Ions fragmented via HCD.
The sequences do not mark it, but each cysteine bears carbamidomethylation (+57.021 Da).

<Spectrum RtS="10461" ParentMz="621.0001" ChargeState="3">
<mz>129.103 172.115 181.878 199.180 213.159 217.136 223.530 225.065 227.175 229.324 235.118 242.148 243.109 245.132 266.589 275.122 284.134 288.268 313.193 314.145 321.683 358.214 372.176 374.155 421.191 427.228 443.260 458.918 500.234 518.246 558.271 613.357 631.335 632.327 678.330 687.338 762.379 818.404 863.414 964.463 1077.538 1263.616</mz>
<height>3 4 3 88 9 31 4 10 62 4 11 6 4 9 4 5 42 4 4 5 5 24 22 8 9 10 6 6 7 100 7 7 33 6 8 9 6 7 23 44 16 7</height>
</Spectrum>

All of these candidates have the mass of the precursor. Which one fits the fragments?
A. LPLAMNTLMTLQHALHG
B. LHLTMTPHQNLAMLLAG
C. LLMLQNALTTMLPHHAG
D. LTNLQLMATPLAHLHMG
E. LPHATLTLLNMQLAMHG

Candidate C, LLMLQNALTTMLPHHAG. Counting the matched b and y ions gives 0 for A, 0 for B, 9 for C, 0 for D and 0 for E.

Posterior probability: 99%
Fragment annotation: 199.180 a2 | 217.136 LM-28 internal | 227.175 b2 | 235.118 PH internal | 242.148 LQ internal | 243.109 QN internal | 245.132 LM internal | 275.122 HH internal | 284.134 y3 | 314.145 QNA internal | 358.214 b3 | 372.176 PHH internal | 421.191 y4 | 427.228 LQNA internal | 518.246 y5 | 631.335 y6 | 687.338 y13-17(2+) | 863.414 y8 | 964.463 y9 | 1077.538 y10